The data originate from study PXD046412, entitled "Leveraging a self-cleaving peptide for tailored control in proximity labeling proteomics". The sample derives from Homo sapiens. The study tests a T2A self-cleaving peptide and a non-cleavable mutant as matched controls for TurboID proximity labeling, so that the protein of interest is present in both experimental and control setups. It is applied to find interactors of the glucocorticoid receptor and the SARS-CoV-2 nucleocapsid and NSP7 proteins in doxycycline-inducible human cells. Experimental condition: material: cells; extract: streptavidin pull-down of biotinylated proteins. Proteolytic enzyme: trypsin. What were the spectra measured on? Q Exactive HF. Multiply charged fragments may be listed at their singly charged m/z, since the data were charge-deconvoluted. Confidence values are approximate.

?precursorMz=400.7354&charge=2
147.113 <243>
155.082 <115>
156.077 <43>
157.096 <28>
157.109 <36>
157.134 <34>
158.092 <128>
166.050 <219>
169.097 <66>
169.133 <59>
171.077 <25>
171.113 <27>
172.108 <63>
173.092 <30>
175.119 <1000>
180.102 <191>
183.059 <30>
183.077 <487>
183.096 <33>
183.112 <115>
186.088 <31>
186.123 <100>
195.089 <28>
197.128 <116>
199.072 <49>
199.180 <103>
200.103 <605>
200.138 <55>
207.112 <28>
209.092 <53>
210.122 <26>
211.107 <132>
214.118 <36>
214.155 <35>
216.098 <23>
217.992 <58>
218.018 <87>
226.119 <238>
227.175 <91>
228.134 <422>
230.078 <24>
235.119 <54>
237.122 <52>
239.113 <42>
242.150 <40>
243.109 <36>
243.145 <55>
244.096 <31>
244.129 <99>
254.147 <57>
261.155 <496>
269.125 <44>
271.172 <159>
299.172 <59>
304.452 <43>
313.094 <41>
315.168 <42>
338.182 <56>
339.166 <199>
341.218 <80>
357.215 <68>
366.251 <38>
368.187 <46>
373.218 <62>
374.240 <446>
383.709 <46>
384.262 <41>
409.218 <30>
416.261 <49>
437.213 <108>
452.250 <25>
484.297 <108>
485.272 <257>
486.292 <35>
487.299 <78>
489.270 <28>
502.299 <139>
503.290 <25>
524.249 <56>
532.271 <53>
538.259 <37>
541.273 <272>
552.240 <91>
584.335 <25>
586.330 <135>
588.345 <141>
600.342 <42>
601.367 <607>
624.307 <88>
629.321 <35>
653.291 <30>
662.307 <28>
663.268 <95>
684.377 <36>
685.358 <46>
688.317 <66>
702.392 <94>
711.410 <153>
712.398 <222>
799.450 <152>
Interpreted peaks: 147.11 (y1), 261.16 (y2), 374.24 (y3), 502.30 (y4), 601.37 (y5), 200.10 (b2), 299.17 (b3), 243.15 (y2-H2O), 244.13 (y2-NH3), 357.22 (y3-NH3), 485.27 (y4-NH3), 584.34 (y5-NH3), 712.40 (y6-NH3), 183.08 (b2-NH3), 409.22 (b4-H2O), 172.11 (a2), 341.22 (internal VQL)
Peptide matches:
1) AQVQLNK	secure, 99%
Mods: none; Bond coverage: 5 of 6; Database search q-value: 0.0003; From protein: DNA topoisomerase 2-alpha (TOP2A, P11388); Taxon: Homo sapiens; Precursor neutral mass: 799.456 Da; Stretches of unproven order: A1-Q2